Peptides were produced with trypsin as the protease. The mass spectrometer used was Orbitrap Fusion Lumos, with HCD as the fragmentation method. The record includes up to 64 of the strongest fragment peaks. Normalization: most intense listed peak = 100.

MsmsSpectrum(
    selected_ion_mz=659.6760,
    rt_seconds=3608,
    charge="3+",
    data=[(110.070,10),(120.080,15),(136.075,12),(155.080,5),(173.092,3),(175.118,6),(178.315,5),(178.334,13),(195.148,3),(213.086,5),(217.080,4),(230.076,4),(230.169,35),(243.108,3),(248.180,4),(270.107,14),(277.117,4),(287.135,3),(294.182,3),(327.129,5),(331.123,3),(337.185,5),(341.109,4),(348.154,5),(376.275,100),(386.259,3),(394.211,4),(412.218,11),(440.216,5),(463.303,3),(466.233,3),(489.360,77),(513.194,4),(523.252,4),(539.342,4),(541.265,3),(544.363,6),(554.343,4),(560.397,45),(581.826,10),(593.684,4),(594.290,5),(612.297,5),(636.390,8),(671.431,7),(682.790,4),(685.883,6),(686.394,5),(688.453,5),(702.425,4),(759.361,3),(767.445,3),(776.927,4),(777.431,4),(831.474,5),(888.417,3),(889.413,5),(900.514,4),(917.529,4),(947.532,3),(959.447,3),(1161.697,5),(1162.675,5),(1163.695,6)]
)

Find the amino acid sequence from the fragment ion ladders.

Precursor at m/z 659.6760 and 3+, hence neutral mass 1976.006 Da.

Start at 19.018 (water plus a proton) and follow the y series from the C-terminus:
y1 376.275: +357.257 = K(+229.16)
y2 489.360: +113.085 = L/I
y3 560.397: +71.037 = A
y4 688.453: +128.056 = Q
y6 917.529: +229.076 = a gap that may be D + N (this step gives no order)
The whole peptide (MH+) lies 1059.48 above the last y ion, matching a gap, not read here

b series, read from the N-terminus, beginning at a proton (1.007):
b2 155.080: +154.073 = a gap that may be G + P (this step gives no order)
b3 270.107: +115.027 = D
b4 327.129: +57.022 = G
b5 440.216: +113.087 = L/I
b6 541.265: +101.049 = T
b7 612.297: +71.032 = A
b8 759.361: +147.064 = F
b9 888.417: +129.056 = E
b10 959.447: +71.030 = A

Across the two ladders, b 959.447 to the complement of y 917.529: 101.04 = T

Putting the steps together: (154.073 Da)DGLTAFEAT(229.076 Da)QALK(tmt). This is not a full sequence. L is written for L/I.

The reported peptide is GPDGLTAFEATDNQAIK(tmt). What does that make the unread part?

GP accounts for the 154.073 gap (calc. 154.074).
DN accounts for the 229.076 gap (calc. 229.070).
Its calculated mass is 1976.005 Da, and the precursor gives 1976.006.

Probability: 0.99
Ions assigned: 376.275 -> y1, 489.360 -> y2, 560.397 -> y3, 230.169 -> intact tag, 120.080 -> Imm-F, 270.107 -> b3, 412.218 -> a5, 671.431 -> y4-17, 348.154 -> int. AFE, 155.080 -> b2, 213.086 -> int. PD, 612.297 -> b7, 440.216 -> b5, 327.129 -> b4, 594.290 -> b7-18, 688.453 -> y4, 277.117 -> int. FE, 900.514 -> y6-17, 230.076 -> int. DN, 523.252 -> b6-18, 917.529 -> y6, 217.080 -> int. TD, 173.092 -> int. TA, 759.361 -> b8, 541.265 -> b6, 888.417 -> b9, 331.123 -> int. TDN, 959.447 -> b10, 243.108 -> int. NQ